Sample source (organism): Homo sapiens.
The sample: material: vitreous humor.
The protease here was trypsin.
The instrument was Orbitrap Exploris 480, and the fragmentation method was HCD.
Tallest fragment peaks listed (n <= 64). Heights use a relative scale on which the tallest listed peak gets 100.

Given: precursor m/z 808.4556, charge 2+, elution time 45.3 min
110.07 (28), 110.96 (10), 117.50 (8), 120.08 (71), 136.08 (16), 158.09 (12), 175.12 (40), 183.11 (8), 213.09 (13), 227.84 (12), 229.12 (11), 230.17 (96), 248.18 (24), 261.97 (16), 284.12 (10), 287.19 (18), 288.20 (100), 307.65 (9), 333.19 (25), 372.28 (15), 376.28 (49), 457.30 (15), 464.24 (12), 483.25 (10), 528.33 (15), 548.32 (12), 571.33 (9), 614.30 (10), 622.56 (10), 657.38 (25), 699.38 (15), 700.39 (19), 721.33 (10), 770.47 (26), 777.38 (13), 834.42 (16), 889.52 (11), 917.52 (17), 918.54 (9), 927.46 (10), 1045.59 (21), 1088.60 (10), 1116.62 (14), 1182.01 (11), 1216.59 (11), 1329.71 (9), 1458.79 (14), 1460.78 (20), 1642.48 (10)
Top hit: (+229.16)-GLQELFQAPDLR
Estimated confidence: 0.99
Bond coverage: 9 of 11 | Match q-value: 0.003 | Protein match: Alpha-2-antiplasmin (SERPINF2, P08697) | Neutral mass: 1614.897 Da | Specificity: one end was not made by the enzyme
Interpreted peaks:
288.20  y2
230.17  tag ion
120.08  immonium F
175.12  y1
770.47  b5
657.38  b4
1045.59  b7
287.19  b1
917.52  b6
528.33  b3
372.28  a2
699.38  y6
1116.62  b8
213.09  int PD
158.09  y1-NH3
229.12  int DL
284.12  int APD
483.25  y4-NH3
1329.71  y11